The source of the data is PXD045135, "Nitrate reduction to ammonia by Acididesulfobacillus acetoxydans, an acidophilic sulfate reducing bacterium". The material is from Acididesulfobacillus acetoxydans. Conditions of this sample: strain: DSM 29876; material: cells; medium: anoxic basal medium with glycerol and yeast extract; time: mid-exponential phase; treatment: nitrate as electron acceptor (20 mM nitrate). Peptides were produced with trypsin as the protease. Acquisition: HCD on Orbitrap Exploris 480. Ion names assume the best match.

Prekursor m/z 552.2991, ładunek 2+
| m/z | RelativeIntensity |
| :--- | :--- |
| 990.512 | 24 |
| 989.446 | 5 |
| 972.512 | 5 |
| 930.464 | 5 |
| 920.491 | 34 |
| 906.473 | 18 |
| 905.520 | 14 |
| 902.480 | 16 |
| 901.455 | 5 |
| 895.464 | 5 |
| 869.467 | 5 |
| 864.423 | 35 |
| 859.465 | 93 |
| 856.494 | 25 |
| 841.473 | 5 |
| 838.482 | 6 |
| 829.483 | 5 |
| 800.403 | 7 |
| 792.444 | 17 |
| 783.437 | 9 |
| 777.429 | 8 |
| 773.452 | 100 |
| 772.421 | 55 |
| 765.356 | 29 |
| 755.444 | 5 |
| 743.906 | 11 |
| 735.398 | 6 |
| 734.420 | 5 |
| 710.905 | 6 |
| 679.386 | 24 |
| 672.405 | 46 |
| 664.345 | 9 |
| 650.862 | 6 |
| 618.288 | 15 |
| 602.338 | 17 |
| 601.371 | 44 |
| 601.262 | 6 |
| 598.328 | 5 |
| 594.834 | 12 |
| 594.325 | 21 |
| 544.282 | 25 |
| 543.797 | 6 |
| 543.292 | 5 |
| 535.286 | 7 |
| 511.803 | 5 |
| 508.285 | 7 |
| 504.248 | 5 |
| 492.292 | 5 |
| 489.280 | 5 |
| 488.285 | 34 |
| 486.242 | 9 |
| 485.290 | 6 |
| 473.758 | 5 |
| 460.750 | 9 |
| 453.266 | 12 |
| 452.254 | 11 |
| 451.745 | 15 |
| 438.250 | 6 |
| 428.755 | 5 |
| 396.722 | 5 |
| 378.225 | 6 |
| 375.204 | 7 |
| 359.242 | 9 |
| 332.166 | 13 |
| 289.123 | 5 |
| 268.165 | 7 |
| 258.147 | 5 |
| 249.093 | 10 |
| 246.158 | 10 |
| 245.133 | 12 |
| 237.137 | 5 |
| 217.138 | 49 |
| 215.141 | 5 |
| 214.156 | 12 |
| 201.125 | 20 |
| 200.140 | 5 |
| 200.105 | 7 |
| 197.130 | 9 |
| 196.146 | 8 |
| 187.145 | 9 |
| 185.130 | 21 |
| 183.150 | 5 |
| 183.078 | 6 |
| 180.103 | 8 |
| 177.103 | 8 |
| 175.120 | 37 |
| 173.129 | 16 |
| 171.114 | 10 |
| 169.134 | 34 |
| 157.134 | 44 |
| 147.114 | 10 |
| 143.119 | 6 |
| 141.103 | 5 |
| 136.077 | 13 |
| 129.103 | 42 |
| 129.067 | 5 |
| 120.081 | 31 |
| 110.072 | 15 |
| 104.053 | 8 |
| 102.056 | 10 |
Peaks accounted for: {"102.056": "Imm-E", "104.053": "Imm-M", "175.120": "y1", "217.138": "a2", "245.133": "b2", "258.147": "int SGL", "332.166": "b3", "375.204": "y3", "488.285": "y4", "543.292": "precursor-H2O^2", "543.797": "precursor-H2O^2 M+1", "859.465": "y8", "990.512": "y9"}
Call: IMSGLNIAER
Estimated confidence: secure, 99%
Alternatives: nothing close
PTMs: none
Explained intensity: 20%
Bonds covered: 6 of 9
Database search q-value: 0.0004
Protein match: Type II secretion system protein E (DEACI_1506, A0A8S0VX44)
Taxon: Acididesulfobacillus acetoxydans